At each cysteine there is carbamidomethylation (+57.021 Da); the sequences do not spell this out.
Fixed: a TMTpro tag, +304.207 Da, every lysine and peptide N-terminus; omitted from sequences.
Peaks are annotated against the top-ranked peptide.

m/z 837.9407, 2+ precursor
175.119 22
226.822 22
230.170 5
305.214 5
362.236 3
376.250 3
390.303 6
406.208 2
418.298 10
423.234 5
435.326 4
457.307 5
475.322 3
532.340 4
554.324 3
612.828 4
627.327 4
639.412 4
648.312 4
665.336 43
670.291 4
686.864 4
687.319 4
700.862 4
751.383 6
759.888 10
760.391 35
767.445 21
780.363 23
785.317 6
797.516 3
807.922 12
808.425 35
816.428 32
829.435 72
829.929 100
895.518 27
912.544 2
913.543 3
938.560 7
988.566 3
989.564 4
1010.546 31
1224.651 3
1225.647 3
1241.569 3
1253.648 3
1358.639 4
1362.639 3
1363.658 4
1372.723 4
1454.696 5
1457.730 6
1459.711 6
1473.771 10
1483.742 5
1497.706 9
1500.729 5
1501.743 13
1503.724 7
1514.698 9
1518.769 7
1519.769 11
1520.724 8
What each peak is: 175.12 (y1), 423.23 (y3), 665.34 (y5), 780.36 (y6), 418.30 (b1), 532.34 (b2), 895.52 (b5), 1010.55 (b6), 406.21 (y3-NH3), 648.31 (y5-NH3), 1483.74 (b10-NH3), 390.30 (a1), 305.21 (intact tag)
Proposed peptides:
1. INLLDDNQFTR with a sodium ion in place of a proton (+21.982 Da) (unlocalised) - probable, 90%

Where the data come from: Protease for the digest: trypsin. For these measurements the instrument was Orbitrap Fusion Lumos.